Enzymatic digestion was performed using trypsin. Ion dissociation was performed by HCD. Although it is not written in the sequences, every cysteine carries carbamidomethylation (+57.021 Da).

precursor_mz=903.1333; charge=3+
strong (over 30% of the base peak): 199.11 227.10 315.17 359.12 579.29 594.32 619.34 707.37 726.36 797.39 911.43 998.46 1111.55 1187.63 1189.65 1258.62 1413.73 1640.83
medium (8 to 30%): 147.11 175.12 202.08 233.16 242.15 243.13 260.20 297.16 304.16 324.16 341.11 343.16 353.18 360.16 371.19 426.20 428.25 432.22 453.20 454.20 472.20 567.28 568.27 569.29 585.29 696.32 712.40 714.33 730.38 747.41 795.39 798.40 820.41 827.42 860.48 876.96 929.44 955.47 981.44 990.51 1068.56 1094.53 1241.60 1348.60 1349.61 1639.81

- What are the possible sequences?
  - ENDLIEIQLPEPEPTELQPFDLK (99%)

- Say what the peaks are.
  147.11 y1
199.11 int. PT
227.10 int. PE
242.15 int. IQ
243.13 int. IE
260.20 y2
324.16 int. PEP
341.11 b3-H2O
343.16 int. NDL
353.18 int. EIQ-H2O
359.12 b3
360.16 int. PFD
371.19 int. EIQ
453.20 int. PEPE
454.20 b4-H2O
472.20 b4
567.28 b5-H2O
568.27 b5-NH3
569.29 int. PTELQ
585.29 b5
594.32 y10(2+)
619.34 y5
696.32 b6-H2O
707.37 y12(2+)
714.33 b6
730.38 y6-NH3
747.41 y6
820.41 y14(2+)
827.42 b7
860.48 y7
876.96 y15(2+)
955.47 b8
1068.56 b9
1187.63 y10
1413.73 y12
1639.81 y14
1640.83 y14 iso1

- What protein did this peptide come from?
  Pseudouridine synthase (rluD, Q6MGX8, Bdellovibrio bacteriovorus), residues 46 to 68.

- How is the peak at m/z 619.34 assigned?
  m/z 619.34 = y5; the last 5 residues (PFDLK), charge 1+.

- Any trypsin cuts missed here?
  No site was missed.

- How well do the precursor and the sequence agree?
  theoretical_mz=903.1286; error=+5.2 ppm.